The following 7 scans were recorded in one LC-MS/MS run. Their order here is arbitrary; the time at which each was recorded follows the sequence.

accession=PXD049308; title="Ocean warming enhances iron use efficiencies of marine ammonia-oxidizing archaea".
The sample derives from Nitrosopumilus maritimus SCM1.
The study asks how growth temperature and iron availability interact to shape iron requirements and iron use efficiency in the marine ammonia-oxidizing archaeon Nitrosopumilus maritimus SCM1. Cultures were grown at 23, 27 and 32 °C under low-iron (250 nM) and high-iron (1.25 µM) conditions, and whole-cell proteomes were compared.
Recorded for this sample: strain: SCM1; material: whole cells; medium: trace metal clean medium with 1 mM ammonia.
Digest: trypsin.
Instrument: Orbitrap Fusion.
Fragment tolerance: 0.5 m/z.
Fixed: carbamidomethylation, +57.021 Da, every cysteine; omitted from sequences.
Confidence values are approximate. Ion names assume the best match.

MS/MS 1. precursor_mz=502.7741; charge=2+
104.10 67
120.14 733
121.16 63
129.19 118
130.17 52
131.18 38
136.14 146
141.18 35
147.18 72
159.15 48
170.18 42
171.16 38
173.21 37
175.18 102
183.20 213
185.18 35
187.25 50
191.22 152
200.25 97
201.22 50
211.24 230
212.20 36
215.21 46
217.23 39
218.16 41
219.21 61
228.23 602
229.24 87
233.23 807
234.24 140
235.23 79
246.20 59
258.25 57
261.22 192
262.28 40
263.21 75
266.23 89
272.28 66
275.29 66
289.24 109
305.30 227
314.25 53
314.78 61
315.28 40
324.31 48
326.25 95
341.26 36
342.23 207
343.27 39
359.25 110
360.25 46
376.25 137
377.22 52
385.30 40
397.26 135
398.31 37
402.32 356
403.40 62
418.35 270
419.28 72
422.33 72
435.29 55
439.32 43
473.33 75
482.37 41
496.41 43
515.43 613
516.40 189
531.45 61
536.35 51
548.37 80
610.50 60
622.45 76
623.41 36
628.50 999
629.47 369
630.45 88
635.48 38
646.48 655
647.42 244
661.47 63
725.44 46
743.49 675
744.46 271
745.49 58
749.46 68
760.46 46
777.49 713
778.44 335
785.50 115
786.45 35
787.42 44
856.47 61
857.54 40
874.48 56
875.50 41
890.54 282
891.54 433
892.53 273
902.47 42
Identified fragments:
ion	m/z
y6	777.49
y5	646.48
y4	515.43
b2	228.23
y7	891.54
y3	402.32
y6 isotope	778.44
y7 isotope	892.53
y5 isotope	647.42
b2-NH3	211.24
b3-NH3	342.23
y4 isotope	516.40
b3	359.25
y2	289.24
y1	175.18
a2	200.25
b4-NH3	473.33
immonium M	104.10
y3 isotope	403.40
y7-NH3	874.48
y6-NH3	760.46
y7-NH3 isotope	875.50
y3-NH3	385.30
b3-H2O	341.26
Peptide candidates:
1) LNMMLLNR	99%
RT (min): 29.5

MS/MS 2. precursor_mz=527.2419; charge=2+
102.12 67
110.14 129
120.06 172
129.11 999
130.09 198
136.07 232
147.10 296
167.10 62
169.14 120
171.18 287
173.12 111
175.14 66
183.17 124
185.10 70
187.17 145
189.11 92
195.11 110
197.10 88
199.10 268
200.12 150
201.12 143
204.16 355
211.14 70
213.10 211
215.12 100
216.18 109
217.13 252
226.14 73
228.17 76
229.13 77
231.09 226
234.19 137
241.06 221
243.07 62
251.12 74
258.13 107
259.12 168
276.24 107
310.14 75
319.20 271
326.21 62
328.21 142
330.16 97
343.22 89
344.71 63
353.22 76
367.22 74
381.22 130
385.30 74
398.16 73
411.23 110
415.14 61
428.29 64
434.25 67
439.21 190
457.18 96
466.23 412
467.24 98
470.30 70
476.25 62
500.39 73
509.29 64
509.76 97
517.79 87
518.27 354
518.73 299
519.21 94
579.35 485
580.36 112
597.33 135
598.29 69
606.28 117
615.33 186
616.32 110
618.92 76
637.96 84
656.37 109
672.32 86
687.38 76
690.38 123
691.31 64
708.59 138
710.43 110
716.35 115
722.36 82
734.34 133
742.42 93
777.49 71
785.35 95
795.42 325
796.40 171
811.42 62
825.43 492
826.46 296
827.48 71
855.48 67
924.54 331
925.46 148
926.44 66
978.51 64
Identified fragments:
ion	m/z
y1-H2O	129.11
y5	579.35
y4	466.23
y2	204.16
precursor-H2O^2	518.27
y8	924.54
y7	795.42
y1	147.10
y3	319.20
a2	231.09
b2-H2O	241.06
immonium F	120.06
y7 isotope	796.40
b2	259.12
y8 isotope	925.46
y2-NH3	187.17
b3-H2O	328.21
y6-H2O	690.38
y5 isotope	580.36
y4 isotope	467.24
b4-H2O	457.18
y7-H2O	777.49
a1	102.12
Peptide candidates:
1) EESELFDGK	99%
RT (min): 14.2

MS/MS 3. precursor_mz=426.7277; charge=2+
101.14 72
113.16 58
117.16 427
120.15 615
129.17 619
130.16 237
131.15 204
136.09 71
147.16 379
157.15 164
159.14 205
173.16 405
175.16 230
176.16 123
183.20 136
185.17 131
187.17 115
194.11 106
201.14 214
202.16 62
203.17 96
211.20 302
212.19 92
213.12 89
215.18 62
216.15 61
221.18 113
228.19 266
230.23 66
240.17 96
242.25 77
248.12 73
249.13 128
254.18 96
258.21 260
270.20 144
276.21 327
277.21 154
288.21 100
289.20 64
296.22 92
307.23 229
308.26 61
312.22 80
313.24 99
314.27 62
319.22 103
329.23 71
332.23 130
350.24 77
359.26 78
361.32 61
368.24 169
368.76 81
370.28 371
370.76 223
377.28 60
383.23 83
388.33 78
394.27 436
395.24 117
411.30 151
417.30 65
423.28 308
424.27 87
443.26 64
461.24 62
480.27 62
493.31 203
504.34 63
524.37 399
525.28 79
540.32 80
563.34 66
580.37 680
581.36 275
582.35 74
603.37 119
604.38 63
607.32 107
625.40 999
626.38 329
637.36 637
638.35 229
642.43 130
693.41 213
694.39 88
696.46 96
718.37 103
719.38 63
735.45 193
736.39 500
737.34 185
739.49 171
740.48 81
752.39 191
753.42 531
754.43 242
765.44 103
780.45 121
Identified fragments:
ion	m/z
y5	625.40
y1-H2O	129.17
immonium F	120.15
y6	753.42
y4	524.37
y1	147.16
y5 isotope	626.38
y2	276.21
y3	423.28
b2-NH3	211.20
b2	228.19
y2-H2O	258.21
y6 isotope	754.43
y6-H2O	735.45
y5-H2O	607.32
y5^2	313.24
y3 isotope	424.27
b3-NH3	312.22
y4 isotope	525.28
b3	329.23
y6^2	377.28
Peptide candidates:
1) VQTTFEK	99%
RT (min): 6.7

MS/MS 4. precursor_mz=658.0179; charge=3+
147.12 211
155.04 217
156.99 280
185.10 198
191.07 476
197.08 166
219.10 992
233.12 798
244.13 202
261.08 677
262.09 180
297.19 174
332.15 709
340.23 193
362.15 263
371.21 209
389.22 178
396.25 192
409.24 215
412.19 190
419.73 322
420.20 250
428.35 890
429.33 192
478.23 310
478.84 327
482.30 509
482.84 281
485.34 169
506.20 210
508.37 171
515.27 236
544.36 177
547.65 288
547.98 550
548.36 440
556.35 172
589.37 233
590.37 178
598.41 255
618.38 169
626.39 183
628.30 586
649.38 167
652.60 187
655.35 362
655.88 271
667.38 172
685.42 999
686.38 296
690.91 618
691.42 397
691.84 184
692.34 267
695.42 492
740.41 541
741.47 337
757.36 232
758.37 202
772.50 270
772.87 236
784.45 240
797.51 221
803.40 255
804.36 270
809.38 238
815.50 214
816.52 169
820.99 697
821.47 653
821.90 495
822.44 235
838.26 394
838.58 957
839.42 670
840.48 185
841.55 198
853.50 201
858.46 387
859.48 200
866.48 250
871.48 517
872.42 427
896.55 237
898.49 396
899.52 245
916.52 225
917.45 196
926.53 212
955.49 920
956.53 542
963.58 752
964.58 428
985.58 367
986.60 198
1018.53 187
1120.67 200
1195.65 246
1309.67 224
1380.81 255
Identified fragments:
ion	m/z
b2	219.10
y7	838.58
b3	332.15
y15^2	820.99
y13^2	690.91
y15^3	547.98
a2	191.07
y8	985.58
y12^2	655.35
y7^2	419.73
y14^2	772.50
y10^2	598.41
y13	1380.81
y10	1195.65
y12	1309.67
y1	147.12
y3-NH3 or y6^2	371.21
y8 isotope	986.60
b10-H2O^2	485.34
Peptide candidates:
1) FAIPYAGGPLFPHESQLK	99%
RT (min): 39.4

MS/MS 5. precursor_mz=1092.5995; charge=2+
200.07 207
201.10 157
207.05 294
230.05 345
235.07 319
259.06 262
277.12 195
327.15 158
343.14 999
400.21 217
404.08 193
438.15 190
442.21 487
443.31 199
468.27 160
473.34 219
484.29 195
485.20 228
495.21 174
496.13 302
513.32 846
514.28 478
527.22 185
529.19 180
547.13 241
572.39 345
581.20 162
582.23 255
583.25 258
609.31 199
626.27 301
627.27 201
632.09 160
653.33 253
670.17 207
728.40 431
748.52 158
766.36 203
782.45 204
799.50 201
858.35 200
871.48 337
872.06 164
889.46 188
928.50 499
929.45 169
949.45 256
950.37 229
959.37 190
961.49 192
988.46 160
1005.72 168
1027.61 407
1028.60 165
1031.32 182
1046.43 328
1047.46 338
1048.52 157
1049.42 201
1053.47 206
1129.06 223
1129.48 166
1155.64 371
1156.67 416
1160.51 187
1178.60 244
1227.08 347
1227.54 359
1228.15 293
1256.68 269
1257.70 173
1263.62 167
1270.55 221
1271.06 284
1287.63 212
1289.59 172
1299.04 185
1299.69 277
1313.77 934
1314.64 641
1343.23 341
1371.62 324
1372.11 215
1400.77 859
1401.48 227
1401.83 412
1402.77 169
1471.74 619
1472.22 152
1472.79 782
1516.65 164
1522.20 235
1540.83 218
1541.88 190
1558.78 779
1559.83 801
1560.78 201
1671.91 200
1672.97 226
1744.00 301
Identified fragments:
ion	m/z
b3	343.14
y14	1313.77
y15	1400.77
b5	513.32
y17 isotope	1559.83
y17	1558.78
y14 isotope	1314.64
y16	1471.74
y9 or b10	928.50
b4	442.21
y7	728.40
y10	1027.61
y12	1155.64
b2	230.05
y5	572.39
b9	871.48
b5-NH3	496.13
b6	626.27
y13 or b14	1256.68
y6-H2O	653.33
a5	485.20
y18 isotope	1672.97
y4	473.34
y17-H2O	1540.83
y8-NH3	782.45
b8-H2O	766.36
y8	799.50
y18	1671.91
b4 isotope	443.31
b6-NH3	609.31
y17-H2O isotope	1541.88
b5-H2O	495.21
y10 isotope	1028.60
y19^2	872.06
Peptide candidates:
1) NDIVALSASGTGAVEAGVVNLVK	99%
RT (min): 67.7

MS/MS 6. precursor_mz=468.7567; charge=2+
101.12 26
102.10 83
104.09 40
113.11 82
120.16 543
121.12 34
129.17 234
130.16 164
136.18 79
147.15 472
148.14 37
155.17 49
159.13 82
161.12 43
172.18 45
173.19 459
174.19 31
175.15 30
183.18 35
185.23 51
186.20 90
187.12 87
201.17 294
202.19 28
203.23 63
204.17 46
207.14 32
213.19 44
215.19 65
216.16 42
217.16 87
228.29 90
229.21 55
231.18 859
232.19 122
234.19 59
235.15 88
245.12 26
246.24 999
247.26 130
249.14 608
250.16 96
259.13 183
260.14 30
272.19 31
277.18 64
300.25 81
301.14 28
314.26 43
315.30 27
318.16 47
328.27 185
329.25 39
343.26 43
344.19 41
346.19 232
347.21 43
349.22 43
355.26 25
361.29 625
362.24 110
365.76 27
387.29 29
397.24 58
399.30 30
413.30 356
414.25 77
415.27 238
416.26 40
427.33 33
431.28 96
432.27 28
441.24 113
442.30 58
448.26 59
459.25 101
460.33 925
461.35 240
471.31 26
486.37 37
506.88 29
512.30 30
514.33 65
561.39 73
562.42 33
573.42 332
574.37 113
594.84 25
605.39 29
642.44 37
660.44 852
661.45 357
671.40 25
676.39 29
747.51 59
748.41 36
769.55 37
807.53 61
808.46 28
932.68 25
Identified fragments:
ion	m/z
y2	246.24
y4	460.33
y6	660.44
y3	361.29
a2	249.14
immonium F	120.16
y1	147.15
y6 isotope	661.45
y5	573.42
y4 isotope	461.35
y1-H2O	129.17
b3-H2O	346.19
b2-H2O	259.13
y5 isotope	574.37
y3 isotope	362.24
b4-H2O	459.25
y2-H2O	228.29
a1	102.10
b2	277.18
y7	807.53
y3-H2O	343.26
y6-H2O	642.44
y7 isotope	808.46
Peptide candidates:
1) EFSLVDVK	99%
RT (min): 26.9

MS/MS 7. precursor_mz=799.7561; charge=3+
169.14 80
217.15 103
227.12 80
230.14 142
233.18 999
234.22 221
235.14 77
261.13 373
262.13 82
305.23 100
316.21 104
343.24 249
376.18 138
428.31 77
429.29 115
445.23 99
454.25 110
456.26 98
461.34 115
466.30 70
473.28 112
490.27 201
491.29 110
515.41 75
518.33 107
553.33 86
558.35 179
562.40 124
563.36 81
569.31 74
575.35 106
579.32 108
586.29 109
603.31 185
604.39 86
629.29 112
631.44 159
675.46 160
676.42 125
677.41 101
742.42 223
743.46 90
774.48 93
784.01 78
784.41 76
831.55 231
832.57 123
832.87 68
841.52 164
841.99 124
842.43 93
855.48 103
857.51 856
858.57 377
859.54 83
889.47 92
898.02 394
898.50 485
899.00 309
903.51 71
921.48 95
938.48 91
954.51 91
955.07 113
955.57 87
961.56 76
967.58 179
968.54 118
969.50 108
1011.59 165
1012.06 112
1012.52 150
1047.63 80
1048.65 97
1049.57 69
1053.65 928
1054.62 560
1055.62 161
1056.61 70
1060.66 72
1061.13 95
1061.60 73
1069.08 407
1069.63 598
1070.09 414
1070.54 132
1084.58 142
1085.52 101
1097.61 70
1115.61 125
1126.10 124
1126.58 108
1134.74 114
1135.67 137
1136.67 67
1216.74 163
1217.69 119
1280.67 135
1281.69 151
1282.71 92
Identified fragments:
ion	m/z
a2	233.18
y10	1053.65
y8	857.51
y10 isotope	1054.62
y19^2	1069.08
y16^2	898.02
y8 isotope	858.57
b2	261.13
b7	831.55
y7-H2O	742.42
y2	234.22
b4	490.27
b5	603.31
y18^2	1011.59
y15^2	841.52
y11	1216.74
y6	631.44
b3	376.18
b7 isotope	832.57
y11 isotope	1217.69
y8^2	429.29
b4-NH3	473.28
b5-NH3	586.29
y5	518.33
a5	575.35
y6^2	316.21
y2-NH3	217.15
y3	305.23
y17^2	954.51
b5 isotope	604.39
y14^2	784.01
Peptide candidates:
1) FLDNIIDVNHYPVPEINVASK	99%
RT (min): 43.3